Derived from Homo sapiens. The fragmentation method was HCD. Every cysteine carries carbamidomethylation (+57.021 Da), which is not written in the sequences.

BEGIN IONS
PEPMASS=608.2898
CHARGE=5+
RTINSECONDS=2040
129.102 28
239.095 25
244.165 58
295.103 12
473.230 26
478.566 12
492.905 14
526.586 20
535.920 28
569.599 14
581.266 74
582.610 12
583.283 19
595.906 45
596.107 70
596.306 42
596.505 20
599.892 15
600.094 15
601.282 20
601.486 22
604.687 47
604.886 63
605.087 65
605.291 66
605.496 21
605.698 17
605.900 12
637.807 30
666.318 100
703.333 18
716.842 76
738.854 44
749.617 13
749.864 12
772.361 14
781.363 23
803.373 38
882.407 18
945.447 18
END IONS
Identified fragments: y2 at 244.165, y8 at 945.447, y8²⁺ at 473.230, y10²⁺ at 581.266, y11²⁺ at 637.807, y12²⁺ at 666.318, y13²⁺ at 716.842, y14²⁺ at 781.363, b12²⁺ at 703.333, b13²⁺ at 738.854, b13³⁺ at 492.905, b14²⁺ at 803.373, b14³⁺ at 535.920, b15³⁺ at 569.599, b16²⁺ at 882.407, y1-H2O at 129.102, y14-H2O²⁺ at 772.361, precursor-H2O⁵⁺ at 604.687, precursor-NH3⁵⁺ at 604.886, precursor-NH3⁵⁺ isotope at 605.087, precursor-NH3⁵⁺ 2nd isotope at 605.291, precursor-NH3⁵⁺ 3rd isotope at 605.496
Top candidate: KTM[Oxidation]KDQALKDDDAETGLTDGEEKEEPK 90%
Formula: C124H205N33O53S; Precursor mass error: +1.5 ppm; Explained intensity: 69%; Bonds covered: 8 of 26; Organism: Homo sapiens; Neutral mass: 3036.413 Da; Residues whose order the peaks leave open: K1-D12, T18-D19, G20-E25, P26-K27